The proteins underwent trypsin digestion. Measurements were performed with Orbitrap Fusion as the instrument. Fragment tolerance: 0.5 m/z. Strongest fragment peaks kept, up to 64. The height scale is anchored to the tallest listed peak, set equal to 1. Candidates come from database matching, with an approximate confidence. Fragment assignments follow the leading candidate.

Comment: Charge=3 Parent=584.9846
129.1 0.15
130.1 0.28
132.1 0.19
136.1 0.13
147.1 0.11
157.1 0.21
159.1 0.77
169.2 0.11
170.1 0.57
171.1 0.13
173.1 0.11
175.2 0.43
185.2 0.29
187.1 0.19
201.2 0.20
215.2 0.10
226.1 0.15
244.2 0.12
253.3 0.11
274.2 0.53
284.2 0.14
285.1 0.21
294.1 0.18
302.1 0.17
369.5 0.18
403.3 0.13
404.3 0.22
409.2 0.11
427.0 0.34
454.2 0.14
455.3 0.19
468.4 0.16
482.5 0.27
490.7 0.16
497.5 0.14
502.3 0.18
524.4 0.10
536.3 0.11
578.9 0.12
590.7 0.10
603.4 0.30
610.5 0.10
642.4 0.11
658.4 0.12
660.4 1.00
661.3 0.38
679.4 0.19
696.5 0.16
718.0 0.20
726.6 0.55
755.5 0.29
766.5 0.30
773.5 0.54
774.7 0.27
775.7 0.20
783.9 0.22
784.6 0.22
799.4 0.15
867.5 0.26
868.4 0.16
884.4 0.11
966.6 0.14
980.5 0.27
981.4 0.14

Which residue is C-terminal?
Arginine, written R.

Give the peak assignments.
175.2 → y1
274.2 → y2
403.3 → y3
502.3 → y4
603.4 → y5
660.4 → y6
773.5 → y7
726.6 → y13^2+
783.9 → y14^2+
302.1 → b2
755.5 → b6
427.0 → b7^2+
980.5 → b8
157.1 → y1-H2O
642.4 → y6-H2O
159.1 → imm. W
661.3 → y6 isotope
981.4 → b8 isotope

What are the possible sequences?
WDIRPSPQLGTVEVR (0.99)

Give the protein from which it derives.
Putative glutamate--cysteine ligase 2-1 (MSMEG_0836, A0QQQ2), residues 228 to 242.